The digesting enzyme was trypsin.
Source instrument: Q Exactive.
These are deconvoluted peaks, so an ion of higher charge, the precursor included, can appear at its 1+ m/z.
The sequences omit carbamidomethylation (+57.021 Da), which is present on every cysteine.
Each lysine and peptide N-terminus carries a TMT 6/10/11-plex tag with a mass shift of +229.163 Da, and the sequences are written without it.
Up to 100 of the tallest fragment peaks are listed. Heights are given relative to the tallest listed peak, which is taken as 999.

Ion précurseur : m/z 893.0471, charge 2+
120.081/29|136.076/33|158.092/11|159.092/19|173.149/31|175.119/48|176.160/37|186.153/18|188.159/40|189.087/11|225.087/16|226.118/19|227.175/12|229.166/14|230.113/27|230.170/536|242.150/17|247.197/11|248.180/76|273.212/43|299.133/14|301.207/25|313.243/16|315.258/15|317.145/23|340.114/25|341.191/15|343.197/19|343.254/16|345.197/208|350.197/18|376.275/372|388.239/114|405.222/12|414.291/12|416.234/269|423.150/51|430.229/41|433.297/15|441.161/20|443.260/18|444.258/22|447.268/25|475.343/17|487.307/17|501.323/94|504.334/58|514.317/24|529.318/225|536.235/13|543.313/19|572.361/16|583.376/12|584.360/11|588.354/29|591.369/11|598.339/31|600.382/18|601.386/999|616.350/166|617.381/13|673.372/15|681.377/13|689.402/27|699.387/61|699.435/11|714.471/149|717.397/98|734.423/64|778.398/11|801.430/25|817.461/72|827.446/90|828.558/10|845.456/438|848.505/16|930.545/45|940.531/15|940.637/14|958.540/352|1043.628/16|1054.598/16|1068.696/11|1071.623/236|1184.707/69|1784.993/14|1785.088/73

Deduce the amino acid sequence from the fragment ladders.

Precursor m/z 893.0471, charge 2+, neutral mass 1784.080 Da.

y ladder from the C-terminus, baseline water + proton = 19.018:
y1 376.275: +357.257 = K(+229.16)
y2 504.334: +128.059 = Q
y3 601.386: +97.052 = P
y4 714.471: +113.085 = L/I
y6 940.637: +226.166 = a mass that would fit L/I + L/I
y7 1068.696: +128.059 = Q
Delta mass, final y ion to intact peptide (MH+): 716.39 = residues left unassigned

The b-ion series, read from the N-terminus, with a start of 1.007 (one proton):
b1 345.197: +344.190 = D with the terminal +229.16
b2 416.234: +71.037 = A
b3 529.318: +113.084 = L/I
b4 616.350: +87.032 = S
b5 717.397: +101.047 = T
b6 845.456: +128.059 = Q
b7 958.540: +113.084 = L/I
b8 1071.623: +113.083 = L/I
b9 1184.707: +113.084 = L/I
Last b -> MH+ - H2O (whole peptide): 582.37 = residues left unassigned

The match is DALSTQIIIPQK (calculated mass 1784.081 Da). These steps cannot tell L from I.

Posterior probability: 0.99
Assignments: 189.087 [int ST], 226.118 [int PQ], 227.175 [int II], 230.113 [int TQ], 230.170 [intact tag], 242.150 [int QI], 299.133 [int STQ-H2O], 317.145 [int STQ], 343.197 [int TQI], 345.197 [b1], 376.275 [y1], 388.239 [a2], 416.234 [b2], 430.229 [int LSTQ], 487.307 [y2-NH3], 501.323 [a3], 504.334 [y2], 529.318 [b3], 583.376 [y3-H2O], 584.360 [y3-NH3], 588.354 [a4], 598.339 [b4-H2O], 601.386 [y3], 616.350 [b4], 689.402 [a5], 699.387 [b5-H2O], 714.471 [y4], 717.397 [b5], 817.461 [a6], 827.446 [b6-H2O], 845.456 [b6], 930.545 [a7], 940.531 [b7-H2O], 940.637 [y6], 958.540 [b7], 1043.628 [a8], 1054.598 [b8-NH3], 1068.696 [y7], 1071.623 [b8], 1184.707 [b9], 1785.088 [prec]